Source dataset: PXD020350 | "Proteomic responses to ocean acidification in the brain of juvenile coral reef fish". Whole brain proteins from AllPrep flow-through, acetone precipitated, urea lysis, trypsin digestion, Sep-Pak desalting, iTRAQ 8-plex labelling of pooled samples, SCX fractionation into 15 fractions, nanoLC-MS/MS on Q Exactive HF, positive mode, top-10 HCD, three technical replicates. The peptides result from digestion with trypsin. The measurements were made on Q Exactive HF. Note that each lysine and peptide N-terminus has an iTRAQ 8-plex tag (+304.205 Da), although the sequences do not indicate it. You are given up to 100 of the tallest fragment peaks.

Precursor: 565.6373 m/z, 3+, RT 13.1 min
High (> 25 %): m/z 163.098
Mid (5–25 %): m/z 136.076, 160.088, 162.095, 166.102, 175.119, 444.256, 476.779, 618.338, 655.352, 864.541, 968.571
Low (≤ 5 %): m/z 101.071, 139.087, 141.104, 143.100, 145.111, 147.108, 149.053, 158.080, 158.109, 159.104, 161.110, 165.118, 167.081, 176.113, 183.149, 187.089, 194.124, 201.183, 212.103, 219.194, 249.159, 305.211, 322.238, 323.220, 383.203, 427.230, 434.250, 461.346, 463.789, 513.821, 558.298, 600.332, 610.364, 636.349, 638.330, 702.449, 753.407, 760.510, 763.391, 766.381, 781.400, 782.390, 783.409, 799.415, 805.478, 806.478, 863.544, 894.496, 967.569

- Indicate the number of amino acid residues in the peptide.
  It contains 12 residues.

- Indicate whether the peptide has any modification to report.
  No, nothing to report.

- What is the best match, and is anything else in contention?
  TTEYLQPNPATR
Match confidence: very high
Other possibilities: none found

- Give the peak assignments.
    655.352 y(6)
  136.076 imm(Y)
  175.119 y(1)
  444.256 y(4)
  618.338 b(3)-H2O
  781.400 b(4)-H2O
  636.349 b(3)
  783.409 y(7)
  101.071 imm(Q)
  799.415 b(4)
  766.381 y(7)-NH3
  427.230 y(4)-NH3
  558.298 y(5)
  305.211 tag ion
  383.203 y(7)-H2O^2
  638.330 y(6)-NH3